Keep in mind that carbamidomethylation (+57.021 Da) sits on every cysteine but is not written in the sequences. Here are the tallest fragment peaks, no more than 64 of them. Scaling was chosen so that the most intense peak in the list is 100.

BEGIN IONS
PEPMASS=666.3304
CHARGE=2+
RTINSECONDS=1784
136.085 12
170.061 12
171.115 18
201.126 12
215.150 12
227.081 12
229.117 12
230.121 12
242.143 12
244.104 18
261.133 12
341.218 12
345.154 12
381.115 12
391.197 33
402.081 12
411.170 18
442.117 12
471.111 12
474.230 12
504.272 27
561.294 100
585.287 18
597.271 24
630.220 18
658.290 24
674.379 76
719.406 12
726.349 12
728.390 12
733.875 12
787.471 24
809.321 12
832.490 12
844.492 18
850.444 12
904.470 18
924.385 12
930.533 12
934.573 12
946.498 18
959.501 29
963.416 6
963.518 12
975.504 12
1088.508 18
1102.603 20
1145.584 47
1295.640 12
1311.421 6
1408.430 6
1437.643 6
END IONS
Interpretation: WGEDGLLGITDR
ID confidence: about even
Other contenders: WGEDGILGITDR (about even)
Neutral mass: 1330.646 Da
Peak identities under the best match: 561.294 y5, 674.379 y6, 1145.584 y11, 391.197 y3, 959.501 y9, 504.272 y4, 658.290 b6, 787.471 y7, 244.104 b2, 844.492 y8, 341.218 int GLLG, 345.154 a3

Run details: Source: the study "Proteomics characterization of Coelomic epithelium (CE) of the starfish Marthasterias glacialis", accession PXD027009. Conditions of this sample: organism: Marthasterias glacialis; material: arm perivisceral coelomic epithelium; health: non-regenerating; extract: water-soluble proteins (PBS). The protease here was trypsin. Acquisition was done on TripleTOF 5600.